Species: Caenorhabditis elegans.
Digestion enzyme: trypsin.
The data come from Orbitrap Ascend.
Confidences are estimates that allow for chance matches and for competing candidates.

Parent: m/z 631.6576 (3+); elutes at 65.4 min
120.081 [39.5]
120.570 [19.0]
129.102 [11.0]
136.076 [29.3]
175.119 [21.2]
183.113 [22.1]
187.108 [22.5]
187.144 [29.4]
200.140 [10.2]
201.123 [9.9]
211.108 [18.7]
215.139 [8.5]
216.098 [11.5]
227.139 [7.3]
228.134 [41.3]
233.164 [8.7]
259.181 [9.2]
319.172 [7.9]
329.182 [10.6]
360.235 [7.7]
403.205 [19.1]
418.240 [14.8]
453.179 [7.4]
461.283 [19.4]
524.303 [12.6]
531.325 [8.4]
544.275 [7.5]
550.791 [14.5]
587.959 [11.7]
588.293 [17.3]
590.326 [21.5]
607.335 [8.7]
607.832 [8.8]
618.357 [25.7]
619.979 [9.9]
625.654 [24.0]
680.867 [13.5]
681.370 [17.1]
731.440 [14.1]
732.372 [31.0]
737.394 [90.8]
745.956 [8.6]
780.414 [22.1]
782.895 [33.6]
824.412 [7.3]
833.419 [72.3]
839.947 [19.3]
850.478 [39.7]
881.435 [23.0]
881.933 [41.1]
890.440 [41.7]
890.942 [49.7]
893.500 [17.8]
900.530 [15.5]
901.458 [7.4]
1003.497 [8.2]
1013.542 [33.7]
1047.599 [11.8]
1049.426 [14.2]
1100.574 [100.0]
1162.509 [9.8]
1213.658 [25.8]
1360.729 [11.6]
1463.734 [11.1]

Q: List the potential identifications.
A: INTTCFISYIFETGKR
Probability correct: 99%

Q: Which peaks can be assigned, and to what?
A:
- immonium F, 120.081
- immonium Y, 136.076
- y1, 175.119
- int. IS-H2O, 183.113
- a2, 200.140
- int. IS, 201.123
- b2-NH3, 211.108
- int. NT, 216.098
- b2, 228.134
- b3, 329.182
- y3, 360.235
- int. TTCF, 453.179
- y4, 461.283
- y9++, 550.791
- y5, 590.326
- y10++, 607.335
- y10++ isotope, 607.832
- parent-H2O+++, 625.654
- y11++, 680.867
- y11++ isotope, 681.370
- y12++, 732.372
- y6, 737.394
- y13++, 782.895
- y14-H2O++, 824.412
- y14++, 833.419
- y7, 850.478
- y15-H2O++, 881.435
- y15-NH3++, 881.933
- y15++, 890.440
- y15++ isotope, 890.942
- y8, 1013.542
- y9, 1100.574
- y10, 1213.658
- y11, 1360.729
- y12, 1463.734